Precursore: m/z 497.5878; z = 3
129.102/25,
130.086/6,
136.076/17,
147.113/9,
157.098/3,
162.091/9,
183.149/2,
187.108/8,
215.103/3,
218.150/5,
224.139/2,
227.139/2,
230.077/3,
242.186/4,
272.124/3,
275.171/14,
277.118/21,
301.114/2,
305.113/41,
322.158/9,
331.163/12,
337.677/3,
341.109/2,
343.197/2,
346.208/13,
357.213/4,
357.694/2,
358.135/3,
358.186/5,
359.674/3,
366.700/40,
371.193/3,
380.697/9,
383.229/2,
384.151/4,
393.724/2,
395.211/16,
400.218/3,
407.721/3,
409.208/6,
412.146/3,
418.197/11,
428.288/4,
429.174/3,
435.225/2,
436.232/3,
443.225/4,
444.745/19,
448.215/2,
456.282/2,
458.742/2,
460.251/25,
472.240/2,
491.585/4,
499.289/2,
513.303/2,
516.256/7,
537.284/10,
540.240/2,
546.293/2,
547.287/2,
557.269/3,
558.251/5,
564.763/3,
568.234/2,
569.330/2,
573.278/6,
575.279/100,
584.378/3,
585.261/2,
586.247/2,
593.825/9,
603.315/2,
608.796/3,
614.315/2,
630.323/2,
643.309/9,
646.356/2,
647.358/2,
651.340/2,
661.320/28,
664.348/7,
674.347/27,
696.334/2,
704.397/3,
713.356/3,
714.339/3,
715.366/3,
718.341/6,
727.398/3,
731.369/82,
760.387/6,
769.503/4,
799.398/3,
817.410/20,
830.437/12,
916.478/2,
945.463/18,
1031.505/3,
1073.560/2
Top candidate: [Delta:H(2)C(2)]-YDIKDVGVDNAGAK, moderate
Peak identities: y1-H2O 129.102 | y1-NH3 130.086 | imm(Y) 136.076 | y1 147.113 | int(VG) 157.098 | a1 162.091 | int(DV-CO) 187.108 | int(DV) 215.103 | y2 218.150 | int(DN) 230.077 | int(IK) 242.186 | int(DVG) 272.124 | y3 275.171 | a2 277.118 | int(DNA) 301.114 | b2 305.113 | b5-H2O(2+) 322.158 | b5(2+) 331.163 | y7(2+) 337.677 | int(KDV) 343.197 | y4 346.208 | int(DIK) 357.213 | int(DNAG) 358.135 | int(DVGV) 371.193 | b6(2+) 380.697 | int(KDVG) 400.218 | b7(2+) 409.208 | b3 418.197 | y5-NH3 443.225 | int(IKDV) 456.282 | b8(2+) 458.742 | y5 460.251 | int(DIKD) 472.240 | parent-H2O(3+) 491.585 | b9(2+) 516.256 | y11(2+) 537.284 | b4 546.293 | y6-H2O 557.269 | y6-NH3 558.251 | b10-NH3(2+) 564.763 | b10(2+) 573.278 | y6 575.279 | y12(2+) 593.825 | b11(2+) 608.796 | b5-H2O 643.309 | y13(2+) 651.340 | b5 661.320 | y7 674.347 | y8-H2O 713.356 | y8-NH3 714.339 | y8 731.369 | b6 760.387 | b7-H2O 799.398 | b7 817.410 | y9 830.437 | b8 916.478 | y10 945.463 | b9 1031.505 | y11 1073.560

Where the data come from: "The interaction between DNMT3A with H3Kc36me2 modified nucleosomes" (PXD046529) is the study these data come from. In terms of species, the sample is from Homo sapiens. Conditions of this sample: material: recombinant DNMT3A1 (1-427) in complex with H3Kc36me2 nucleosomes; treatment: EDC/sulfo-NHS cross-linking; extract: gel bands above DNMT3A1 1-427, tryptic digest. The sample was digested using trypsin. Mass spectrometer: Orbitrap Fusion Lumos.